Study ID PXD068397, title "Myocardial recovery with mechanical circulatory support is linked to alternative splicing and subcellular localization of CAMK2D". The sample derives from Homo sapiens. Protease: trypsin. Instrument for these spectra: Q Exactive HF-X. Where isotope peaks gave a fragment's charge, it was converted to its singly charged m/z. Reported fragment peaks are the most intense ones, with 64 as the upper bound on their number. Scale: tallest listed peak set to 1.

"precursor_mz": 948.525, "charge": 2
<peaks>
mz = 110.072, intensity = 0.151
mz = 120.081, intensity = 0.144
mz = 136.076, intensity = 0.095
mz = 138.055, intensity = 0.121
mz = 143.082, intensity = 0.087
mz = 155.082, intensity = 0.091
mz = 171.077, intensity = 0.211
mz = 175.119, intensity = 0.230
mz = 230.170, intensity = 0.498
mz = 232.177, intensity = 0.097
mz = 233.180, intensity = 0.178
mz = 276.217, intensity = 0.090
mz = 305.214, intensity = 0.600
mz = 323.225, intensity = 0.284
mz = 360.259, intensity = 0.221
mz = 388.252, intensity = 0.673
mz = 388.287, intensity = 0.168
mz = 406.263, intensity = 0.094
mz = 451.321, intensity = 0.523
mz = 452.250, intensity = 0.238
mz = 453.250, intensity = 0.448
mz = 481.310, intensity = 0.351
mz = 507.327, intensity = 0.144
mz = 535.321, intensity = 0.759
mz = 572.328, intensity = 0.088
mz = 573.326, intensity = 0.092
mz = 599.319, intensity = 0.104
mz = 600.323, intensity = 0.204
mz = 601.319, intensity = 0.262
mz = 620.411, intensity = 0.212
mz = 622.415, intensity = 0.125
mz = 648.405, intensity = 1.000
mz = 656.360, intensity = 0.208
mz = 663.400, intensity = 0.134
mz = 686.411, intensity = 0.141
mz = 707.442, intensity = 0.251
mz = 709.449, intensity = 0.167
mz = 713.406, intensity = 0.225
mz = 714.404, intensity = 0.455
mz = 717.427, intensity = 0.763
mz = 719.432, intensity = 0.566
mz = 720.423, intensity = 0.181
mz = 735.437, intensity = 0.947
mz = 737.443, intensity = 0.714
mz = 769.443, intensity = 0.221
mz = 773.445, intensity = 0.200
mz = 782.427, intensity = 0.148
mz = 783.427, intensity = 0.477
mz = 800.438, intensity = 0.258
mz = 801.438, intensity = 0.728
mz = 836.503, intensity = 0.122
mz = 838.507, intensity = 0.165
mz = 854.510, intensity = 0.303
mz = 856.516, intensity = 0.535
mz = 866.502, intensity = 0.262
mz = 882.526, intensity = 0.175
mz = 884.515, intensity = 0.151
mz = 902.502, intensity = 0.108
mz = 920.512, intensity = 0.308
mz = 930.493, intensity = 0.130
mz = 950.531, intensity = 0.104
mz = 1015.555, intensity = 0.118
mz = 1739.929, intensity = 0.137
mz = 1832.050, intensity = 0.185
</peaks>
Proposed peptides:
1) [TMTpro]-TSYIIM[Oxidation]FGPDK[TMTpro] (fairly confident, 90%)
Mods: a TMTpro tag on the N-terminus, oxidation on M6 and a TMTpro tag on K11
Chemical formula: C75[13C]14H140N14[15N]4O24S
Calculated mass: 1895.0360 Da
Backbone bonds with an ion: 7 of 10
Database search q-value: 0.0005
Protein match: Calmegin (CLGN, O14967)
Protein positions: 174-184
Taxon: Homo sapiens
Precursor neutral mass: 1895.035 Da
Order not shown by the fragments: S2-Y3, M6-F7, P9-D10
Assigned peaks:
<peaks>
mz = 110.072, intensity = 0.151, assignment = ?
mz = 120.081, intensity = 0.144, assignment = imm(F)
mz = 136.076, intensity = 0.095, assignment = imm(Y)
mz = 138.055, intensity = 0.121, assignment = ?
mz = 143.082, intensity = 0.087, assignment = ?
mz = 155.082, intensity = 0.091, assignment = ?
mz = 171.077, intensity = 0.211, assignment = ?
mz = 175.119, intensity = 0.230, assignment = ?
mz = 230.170, intensity = 0.498, assignment = ?
mz = 232.177, intensity = 0.097, assignment = ?
mz = 233.180, intensity = 0.178, assignment = ?
mz = 276.217, intensity = 0.090, assignment = ?
mz = 305.214, intensity = 0.600, assignment = intact tag
mz = 323.225, intensity = 0.284, assignment = ?
mz = 360.259, intensity = 0.221, assignment = ?
mz = 388.252, intensity = 0.673, assignment = ?
mz = 388.287, intensity = 0.168, assignment = ?
mz = 406.263, intensity = 0.094, assignment = b1
mz = 451.321, intensity = 0.523, assignment = y1
mz = 452.250, intensity = 0.238, assignment = ?
mz = 453.250, intensity = 0.448, assignment = ?
mz = 481.310, intensity = 0.351, assignment = ?
mz = 507.327, intensity = 0.144, assignment = ?
mz = 535.321, intensity = 0.759, assignment = ?
mz = 572.328, intensity = 0.088, assignment = ?
mz = 573.326, intensity = 0.092, assignment = ?
mz = 599.319, intensity = 0.104, assignment = ?
mz = 600.323, intensity = 0.204, assignment = ?
mz = 601.319, intensity = 0.262, assignment = ?
mz = 620.411, intensity = 0.212, assignment = ?
mz = 622.415, intensity = 0.125, assignment = ?
mz = 648.405, intensity = 1.000, assignment = ?
mz = 656.360, intensity = 0.208, assignment = b3
mz = 663.400, intensity = 0.134, assignment = y3
mz = 686.411, intensity = 0.141, assignment = ?
mz = 707.442, intensity = 0.251, assignment = ?
mz = 709.449, intensity = 0.167, assignment = ?
mz = 713.406, intensity = 0.225, assignment = ?
mz = 714.404, intensity = 0.455, assignment = ?
mz = 717.427, intensity = 0.763, assignment = ?
mz = 719.432, intensity = 0.566, assignment = ?
mz = 720.423, intensity = 0.181, assignment = y4
mz = 735.437, intensity = 0.947, assignment = ?
mz = 737.443, intensity = 0.714, assignment = ?
mz = 769.443, intensity = 0.221, assignment = b4
mz = 773.445, intensity = 0.200, assignment = ?
mz = 782.427, intensity = 0.148, assignment = ?
mz = 783.427, intensity = 0.477, assignment = ?
mz = 800.438, intensity = 0.258, assignment = ?
mz = 801.438, intensity = 0.728, assignment = ?
mz = 836.503, intensity = 0.122, assignment = ?
mz = 838.507, intensity = 0.165, assignment = ?
mz = 854.510, intensity = 0.303, assignment = ?
mz = 856.516, intensity = 0.535, assignment = ?
mz = 866.502, intensity = 0.262, assignment = ?
mz = 882.526, intensity = 0.175, assignment = b5
mz = 884.515, intensity = 0.151, assignment = ?
mz = 902.502, intensity = 0.108, assignment = ?
mz = 920.512, intensity = 0.308, assignment = ?
mz = 930.493, intensity = 0.130, assignment = ?
mz = 950.531, intensity = 0.104, assignment = y6-CH4SO
mz = 1015.555, intensity = 0.118, assignment = ?
mz = 1739.929, intensity = 0.137, assignment = ?
mz = 1832.050, intensity = 0.185, assignment = ?
</peaks>